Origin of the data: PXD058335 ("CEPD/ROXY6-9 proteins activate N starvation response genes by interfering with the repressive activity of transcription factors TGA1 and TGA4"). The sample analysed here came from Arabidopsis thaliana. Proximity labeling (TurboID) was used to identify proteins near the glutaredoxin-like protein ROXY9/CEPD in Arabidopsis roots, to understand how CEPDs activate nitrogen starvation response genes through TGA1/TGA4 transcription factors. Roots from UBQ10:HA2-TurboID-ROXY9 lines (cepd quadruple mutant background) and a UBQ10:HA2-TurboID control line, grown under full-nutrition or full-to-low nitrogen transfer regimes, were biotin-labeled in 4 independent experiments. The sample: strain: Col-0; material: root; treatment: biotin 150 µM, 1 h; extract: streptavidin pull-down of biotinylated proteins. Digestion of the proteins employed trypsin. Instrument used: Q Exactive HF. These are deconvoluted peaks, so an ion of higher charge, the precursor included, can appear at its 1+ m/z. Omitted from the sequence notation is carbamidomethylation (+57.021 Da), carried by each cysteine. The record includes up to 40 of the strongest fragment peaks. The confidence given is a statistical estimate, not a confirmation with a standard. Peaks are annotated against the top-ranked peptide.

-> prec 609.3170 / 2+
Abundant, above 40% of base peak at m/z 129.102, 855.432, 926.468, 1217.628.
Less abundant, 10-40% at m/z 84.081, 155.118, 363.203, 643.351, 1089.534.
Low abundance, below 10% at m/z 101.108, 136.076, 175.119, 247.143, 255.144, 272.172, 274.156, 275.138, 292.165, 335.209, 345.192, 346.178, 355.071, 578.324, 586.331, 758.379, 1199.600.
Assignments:
175.119 → y1 +R
272.172 → y2 +P
586.331 → y5 +SLN
643.351 → y6 +G
758.379 → y7 +D
855.432 → y8 +P
926.468 → y9 +A
1089.534 → y10 +Y
292.165 → b2 +KY
363.203 → b3 +A
255.144 → y2-NH3
274.156 → b2-H2O
275.138 → b2-NH3
345.192 → b3-H2O
346.178 → b3-NH3
101.108 → a1
335.209 → a3
1217.628 → parent
84.081 → immonium K-NH3
136.076 → immonium Y
Candidate peptides:
#1 KYAPDGSLNPR (near certain, 99%)
Chemical formula: C53H84N16O17 | Explained intensity: 83% | Cleavages seen: 8 of 10 | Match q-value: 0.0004 | Observed mass: 1216.619 Da | Order taken from the database: S7-N9